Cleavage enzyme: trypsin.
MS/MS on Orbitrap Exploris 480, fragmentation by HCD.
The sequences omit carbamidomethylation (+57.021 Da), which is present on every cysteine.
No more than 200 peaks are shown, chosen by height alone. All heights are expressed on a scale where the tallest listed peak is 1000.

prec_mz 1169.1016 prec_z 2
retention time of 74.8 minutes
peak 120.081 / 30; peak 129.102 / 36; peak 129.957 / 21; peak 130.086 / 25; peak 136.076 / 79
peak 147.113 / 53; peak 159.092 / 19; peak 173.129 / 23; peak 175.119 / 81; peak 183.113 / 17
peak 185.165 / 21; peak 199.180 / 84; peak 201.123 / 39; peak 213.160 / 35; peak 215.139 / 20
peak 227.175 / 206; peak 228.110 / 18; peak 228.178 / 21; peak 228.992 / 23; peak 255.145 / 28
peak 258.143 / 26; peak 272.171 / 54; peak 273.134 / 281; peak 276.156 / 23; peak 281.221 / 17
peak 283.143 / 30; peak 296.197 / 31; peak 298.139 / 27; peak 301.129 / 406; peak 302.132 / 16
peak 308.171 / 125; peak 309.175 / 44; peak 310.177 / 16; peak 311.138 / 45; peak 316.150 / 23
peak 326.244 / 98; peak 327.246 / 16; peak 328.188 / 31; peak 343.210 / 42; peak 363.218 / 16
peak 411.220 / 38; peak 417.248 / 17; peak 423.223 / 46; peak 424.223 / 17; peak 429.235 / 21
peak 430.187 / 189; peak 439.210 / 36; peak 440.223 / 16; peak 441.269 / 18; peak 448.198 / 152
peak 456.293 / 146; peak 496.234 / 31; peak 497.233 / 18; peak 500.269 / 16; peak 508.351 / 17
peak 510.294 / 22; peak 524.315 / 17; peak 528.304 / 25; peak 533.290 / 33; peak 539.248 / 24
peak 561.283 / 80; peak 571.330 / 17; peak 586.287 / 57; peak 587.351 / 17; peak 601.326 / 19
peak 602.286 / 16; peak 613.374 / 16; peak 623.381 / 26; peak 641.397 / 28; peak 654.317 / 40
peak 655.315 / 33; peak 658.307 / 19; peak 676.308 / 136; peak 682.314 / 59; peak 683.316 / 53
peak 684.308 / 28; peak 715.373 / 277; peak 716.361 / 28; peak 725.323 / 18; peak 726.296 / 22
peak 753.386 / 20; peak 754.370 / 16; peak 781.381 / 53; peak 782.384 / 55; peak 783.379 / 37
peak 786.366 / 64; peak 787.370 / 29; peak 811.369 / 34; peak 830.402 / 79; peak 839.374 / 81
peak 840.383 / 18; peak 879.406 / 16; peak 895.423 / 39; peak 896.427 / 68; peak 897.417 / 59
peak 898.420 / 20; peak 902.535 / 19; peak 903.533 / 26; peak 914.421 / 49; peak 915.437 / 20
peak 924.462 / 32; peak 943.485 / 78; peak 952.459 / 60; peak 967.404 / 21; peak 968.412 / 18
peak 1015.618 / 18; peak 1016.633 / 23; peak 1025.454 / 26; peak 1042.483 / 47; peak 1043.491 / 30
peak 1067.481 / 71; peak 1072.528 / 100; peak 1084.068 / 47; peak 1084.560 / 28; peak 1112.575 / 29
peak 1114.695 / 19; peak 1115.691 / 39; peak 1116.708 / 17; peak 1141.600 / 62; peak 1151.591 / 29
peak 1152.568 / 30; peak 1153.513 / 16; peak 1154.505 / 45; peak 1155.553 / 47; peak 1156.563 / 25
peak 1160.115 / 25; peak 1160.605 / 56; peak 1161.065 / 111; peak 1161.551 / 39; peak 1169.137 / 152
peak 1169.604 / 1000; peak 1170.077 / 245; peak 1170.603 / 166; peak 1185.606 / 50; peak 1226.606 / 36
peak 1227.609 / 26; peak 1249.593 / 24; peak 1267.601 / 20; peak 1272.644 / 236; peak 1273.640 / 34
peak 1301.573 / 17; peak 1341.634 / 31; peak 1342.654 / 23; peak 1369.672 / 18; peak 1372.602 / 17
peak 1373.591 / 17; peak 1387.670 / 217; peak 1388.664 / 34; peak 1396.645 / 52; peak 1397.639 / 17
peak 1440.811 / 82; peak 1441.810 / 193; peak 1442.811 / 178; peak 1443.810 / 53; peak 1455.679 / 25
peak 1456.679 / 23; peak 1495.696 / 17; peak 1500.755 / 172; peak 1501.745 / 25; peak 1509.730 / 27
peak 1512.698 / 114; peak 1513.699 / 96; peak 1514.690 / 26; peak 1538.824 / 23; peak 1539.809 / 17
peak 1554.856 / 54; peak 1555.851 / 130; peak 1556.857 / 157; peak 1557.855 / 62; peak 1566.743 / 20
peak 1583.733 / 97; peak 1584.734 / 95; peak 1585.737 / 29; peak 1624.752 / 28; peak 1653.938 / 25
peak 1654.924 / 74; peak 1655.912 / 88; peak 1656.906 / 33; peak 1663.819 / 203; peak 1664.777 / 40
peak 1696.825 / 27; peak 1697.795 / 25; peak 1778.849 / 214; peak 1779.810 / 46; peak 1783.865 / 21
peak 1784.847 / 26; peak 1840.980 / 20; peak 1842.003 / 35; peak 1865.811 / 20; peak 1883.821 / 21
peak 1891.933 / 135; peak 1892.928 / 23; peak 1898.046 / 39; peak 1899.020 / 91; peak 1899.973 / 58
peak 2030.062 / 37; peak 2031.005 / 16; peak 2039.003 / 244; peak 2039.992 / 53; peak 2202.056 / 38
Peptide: ILVLDSLAGNDALQQAEYFEK [0.99]
Molecular formula: C105H165N25O35 | Theoretical neutral mass: 2336.1900 Da | Bonds covered: 16 of 20 | Precursor neutral mass: 2336.189 Da | Residues the ladder does not order: L4-D5, A12-L13, A16-E17
Fragment annotation:
ion	m/z
imm F	120.081
y1-H2O	129.102
y1-NH3	130.086
imm Y	136.076
y1	147.113
a2	199.180
b2	227.175
b2 isotope	228.178
y2-H2O	258.143
y2	276.156
b3	326.244
b3 isotope	327.246
y3	423.223
y3 isotope	424.223
y4	586.287
b6-H2O	623.381
y6	786.366
y6 isotope	787.370
y7	914.421
y8-NH3	1025.454
y8	1042.483
y8 isotope	1043.491
y10	1226.606
y10 isotope	1227.609
y11	1341.634
y12	1455.679
y12 isotope	1456.679
y13	1512.698
y13 isotope	1513.699
y13 2nd isotope	1514.690
y14	1583.733
y14 isotope	1584.734
y14 2nd isotope	1585.737
y15	1696.825
y16	1783.865